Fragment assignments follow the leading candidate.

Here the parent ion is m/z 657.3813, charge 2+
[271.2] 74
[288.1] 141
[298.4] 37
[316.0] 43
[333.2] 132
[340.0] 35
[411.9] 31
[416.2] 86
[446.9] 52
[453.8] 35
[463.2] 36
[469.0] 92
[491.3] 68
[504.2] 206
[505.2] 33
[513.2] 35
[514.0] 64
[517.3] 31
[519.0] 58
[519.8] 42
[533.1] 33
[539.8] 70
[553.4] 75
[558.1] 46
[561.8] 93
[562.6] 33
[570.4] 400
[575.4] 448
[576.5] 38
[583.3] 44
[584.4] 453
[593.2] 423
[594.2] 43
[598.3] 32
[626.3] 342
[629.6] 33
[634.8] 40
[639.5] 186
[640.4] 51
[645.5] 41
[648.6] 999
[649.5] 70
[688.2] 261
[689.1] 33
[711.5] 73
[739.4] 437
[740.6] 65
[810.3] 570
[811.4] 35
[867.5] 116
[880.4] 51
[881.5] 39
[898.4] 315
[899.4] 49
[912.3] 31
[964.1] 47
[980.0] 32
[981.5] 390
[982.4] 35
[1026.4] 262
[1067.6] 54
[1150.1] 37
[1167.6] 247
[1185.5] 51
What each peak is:
- 333.2: y2
- 504.2: y4
- 688.2: y6
- 898.4: y8
- 1026.4: y9
- 288.1: b2
- 416.2: b3
- 513.2: b4
- 626.3: b5
- 739.4: b6
- 867.5: b8
- 981.5: b9
- 1167.6: b10
- 584.4: b10^2+
- 316.0: y2-NH3
- 558.1: y5-NH3
- 598.3: a5
- 575.4: y5 or b10-H2O^2+
- 648.6: precursor-H2O^2+
- 505.2: y4 13C
- 689.1: y6 13C
- 740.6: b6 13C
- 899.4: y8 13C
- 982.4: b9 13C
Top hit: MRKPIIAGNWK
Confidence in the match: 0.99
Other contenders: nothing close
PTMs: none
Formula: C60H100N18O13S
Theoretical neutral mass: 1312.7438 Da
Explained intensity: 61%
Cleavages seen: 9 of 10
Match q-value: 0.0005

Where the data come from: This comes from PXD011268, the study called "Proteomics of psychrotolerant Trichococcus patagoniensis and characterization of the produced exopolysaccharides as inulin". Taxonomy: Trichococcus patagoniensis. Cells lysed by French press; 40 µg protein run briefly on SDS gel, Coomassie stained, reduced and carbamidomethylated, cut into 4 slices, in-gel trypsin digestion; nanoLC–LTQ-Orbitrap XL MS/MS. Experimental condition: strain: DSM 18806T; material: cells; treatment: growth at 30 °C; extract: French press lysate, in-gel tryptic digest; fraction: gel slice c. Protease used: trypsin. Fragmentation mode: CID. Fragments were measured at unit resolution, so match them within 0.5 m/z.